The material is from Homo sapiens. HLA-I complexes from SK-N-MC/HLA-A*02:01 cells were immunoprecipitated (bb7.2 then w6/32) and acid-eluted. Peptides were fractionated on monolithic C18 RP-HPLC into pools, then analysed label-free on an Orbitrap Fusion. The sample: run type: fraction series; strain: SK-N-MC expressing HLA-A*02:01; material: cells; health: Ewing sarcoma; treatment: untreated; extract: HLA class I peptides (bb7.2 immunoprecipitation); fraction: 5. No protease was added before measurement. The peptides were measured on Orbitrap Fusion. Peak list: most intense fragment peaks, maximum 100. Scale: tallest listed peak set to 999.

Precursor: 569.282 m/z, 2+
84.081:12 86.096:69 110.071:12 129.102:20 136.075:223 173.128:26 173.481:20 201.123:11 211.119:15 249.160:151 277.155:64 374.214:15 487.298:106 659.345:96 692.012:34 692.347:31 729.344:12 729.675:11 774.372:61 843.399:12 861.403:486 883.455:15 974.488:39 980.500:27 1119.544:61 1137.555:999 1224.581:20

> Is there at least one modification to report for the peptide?
Negative.

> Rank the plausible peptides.
YLSDGDARAGL
Estimated confidence: 0.99

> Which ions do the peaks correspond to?
1137.555 is precursor; 861.403 is y9; 136.075 is immonium Y; 249.160 is a2; 487.298 is y5; 659.345 is y7; 86.096 is immonium L/I; 277.155 is b2; 774.372 is y8; 974.488 is y10; 173.128 is LS-CO internal; 843.399 is y9-H2O; 201.123 is LS internal

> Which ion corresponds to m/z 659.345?
m/z: 659.345 | Ion: y7 | Description: the last 7 residues (GDARAGL), charge 1+

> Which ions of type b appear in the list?
b2.

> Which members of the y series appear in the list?
y5, y7, y8, y9 and y10.

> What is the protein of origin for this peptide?
ATPase WRNIP1 (WRNIP1, Q96S55), residues 434 to 444.